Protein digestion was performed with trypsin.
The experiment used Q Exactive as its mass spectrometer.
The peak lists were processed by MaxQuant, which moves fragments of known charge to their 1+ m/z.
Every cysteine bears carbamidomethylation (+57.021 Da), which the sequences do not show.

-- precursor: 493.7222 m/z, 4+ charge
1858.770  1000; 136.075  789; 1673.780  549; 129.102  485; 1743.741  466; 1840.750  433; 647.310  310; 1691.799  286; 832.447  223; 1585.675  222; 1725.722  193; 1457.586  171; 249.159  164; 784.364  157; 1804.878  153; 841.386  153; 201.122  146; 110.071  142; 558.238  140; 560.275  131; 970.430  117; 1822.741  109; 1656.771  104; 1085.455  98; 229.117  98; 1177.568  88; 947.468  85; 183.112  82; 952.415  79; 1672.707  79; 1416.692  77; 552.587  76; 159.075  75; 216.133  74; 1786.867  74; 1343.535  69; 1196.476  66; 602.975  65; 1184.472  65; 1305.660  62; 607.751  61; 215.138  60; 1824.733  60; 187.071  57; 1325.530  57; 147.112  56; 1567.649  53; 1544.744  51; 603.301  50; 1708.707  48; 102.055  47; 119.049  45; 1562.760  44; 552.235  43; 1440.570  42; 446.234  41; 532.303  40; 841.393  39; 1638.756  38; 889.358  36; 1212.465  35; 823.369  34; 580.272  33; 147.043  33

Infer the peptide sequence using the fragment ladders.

The precursor m/z of 493.7222 at charge 4+ translates to a neutral mass of 1970.860 Da.

y series, read from the C-terminus, beginning at water plus a proton (19.018):
y 446.234: +427.216 = an unread stretch
y 560.275: +114.041 = N
y 647.310: +87.035 = S
y 784.364: +137.054 = H
y 841.393: +57.029 = G
y 970.430: +129.037 = E
y 1085.455: +115.025 = D
y 1343.535: +258.080 = maybe E + E
y 1457.586: +114.051 = N
y 1585.675: +128.089 = K
y 1672.707: +87.032 = S
y 1743.741: +71.034 = A
y 1858.770: +115.029 = D
Going from the last y ion to the whole peptide (MH+): 113.10 = L/I

Reading, N- to C-terminus: LDASKN<gap 258.080>DEGHSN<gap 427.216> (unresolved stretches are given as masses). Read L as L or I.

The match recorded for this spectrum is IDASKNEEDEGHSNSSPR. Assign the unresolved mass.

258.080 Da is EE, whose residues add up to 258.085.
427.216 Da is SSPR, whose residues add up to 427.218.
Whole peptide: calculated 1970.857 Da, measured 1970.860.

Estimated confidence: very high, 99%
Peaks accounted for:
| m/z | ion |
|---|---|
| 102.055 | E immonium |
| 110.071 | H immonium |
| 159.075 | internal AS |
| 187.071 | internal DA |
| 201.122 | a2 |
| 216.133 | internal SK |
| 229.117 | b2 |
| 446.234 | y4 |
| 558.238 | y15+++ |
| 560.275 | y5 |
| 607.751 | y11++ |
| 647.310 | y6 |
| 784.364 | y7 |
| 823.369 | y8-H2O |
| 841.393 | y8 |
| 952.415 | y9-H2O |
| 970.430 | y9 |
| 1085.455 | y10 |
| 1196.476 | y11-H2O |
| 1325.530 | y12-H2O |
| 1343.535 | y12 |
| 1457.586 | y13 |
| 1585.675 | y14 |
| 1672.707 | y15 |
| 1725.722 | y16-H2O |
| 1743.741 | y16 |
| 1840.750 | y17-H2O |
| 1858.770 | y17 |